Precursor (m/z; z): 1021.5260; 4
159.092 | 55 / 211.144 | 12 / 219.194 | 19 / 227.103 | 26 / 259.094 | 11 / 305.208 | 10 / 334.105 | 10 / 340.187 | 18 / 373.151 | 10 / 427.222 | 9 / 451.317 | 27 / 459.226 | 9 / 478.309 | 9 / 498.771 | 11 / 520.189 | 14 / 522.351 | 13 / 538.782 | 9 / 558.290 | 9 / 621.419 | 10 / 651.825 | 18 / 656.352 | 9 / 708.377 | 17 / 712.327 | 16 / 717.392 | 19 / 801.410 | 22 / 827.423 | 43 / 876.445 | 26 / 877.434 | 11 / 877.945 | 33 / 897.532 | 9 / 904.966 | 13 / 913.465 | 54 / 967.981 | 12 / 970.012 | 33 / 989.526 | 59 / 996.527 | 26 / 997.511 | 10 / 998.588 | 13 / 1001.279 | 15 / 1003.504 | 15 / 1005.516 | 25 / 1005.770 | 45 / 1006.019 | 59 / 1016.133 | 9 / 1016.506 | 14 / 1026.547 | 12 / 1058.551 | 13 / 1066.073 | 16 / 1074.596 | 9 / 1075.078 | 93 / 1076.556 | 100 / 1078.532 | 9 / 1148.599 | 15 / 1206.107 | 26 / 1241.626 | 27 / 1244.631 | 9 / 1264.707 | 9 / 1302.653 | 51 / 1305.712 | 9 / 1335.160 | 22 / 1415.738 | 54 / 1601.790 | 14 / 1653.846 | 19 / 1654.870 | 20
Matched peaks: 451.32: y1+, 522.35: y2+, 897.53: y5+, 998.59: y6+, 1653.85: y11+, 827.42: y11++, 877.95: y12++, 913.47: y13++, 970.01: y14++, 1026.55: y15++, 1075.08: y16++, 1148.60: y17++, 1206.11: y18++, 1241.63: y19++, 656.35: b3+, 876.45: b5+, 989.53: b6+, 1076.56: b7+, 1302.65: b9+, 1415.74: b10+, 1601.79: b11+, 904.97: y13-NH3++, 1066.07: y16-H2O++, 1058.55: b7-H2O+, 1005.52: parent-CH4SO++++, 211.14: internal-PL, 227.10: internal-PE, 259.09: internal-Q(+0.98)E, 334.11: internal-ADM(+15.99), 340.19: internal-PEL, 373.15: internal-WAD, 520.19: internal-WADM(+15.99), 712.33: internal-PELWAD, 159.09: immonium W, 1005.77: parent-CH4SO++++ 13C, 1006.02: parent-CH4SO++++ 13C2
Likeliest peptide: (+304.21)-STYGYLSPELWADM(+15.99)PLLATPYQ(+0.98)EHTDFLAK(+304.21), probability 0.90
Mods: an iTRAQ 8-plex tag on the N-terminus, oxidation on M14, deamidation on Q22 and an iTRAQ 8-plex tag on K30; Formula: C175[13C]14H280N40[15N]2O56S; Calculated monoisotopic mass: 4082.0484 Da; Precursor error: +6.5 ppm; Matched intensity: 74%; Backbone bonds with an ion: 19 of 29; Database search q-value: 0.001; Protein match: Small ribosomal subunit protein uS5 (PTTT1_LOCUS50395, A0A8J9TYP1); Protein positions: 231-260; Species: Phaeodactylum tricornutum; Neutral mass: 4082.075 Da; Residues whose order the peaks leave open: S1-Y3, G4-Y5, P8-E9, P20-H24, D26-L28

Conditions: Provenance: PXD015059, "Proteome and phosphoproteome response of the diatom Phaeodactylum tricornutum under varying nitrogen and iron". Sample organism: Phaeodactylum tricornutum. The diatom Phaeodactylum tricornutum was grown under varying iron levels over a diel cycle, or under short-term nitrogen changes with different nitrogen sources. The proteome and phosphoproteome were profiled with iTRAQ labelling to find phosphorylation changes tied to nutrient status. Proteins were proteolysed with trypsin. For these measurements the instrument was LTQ Orbitrap Velos.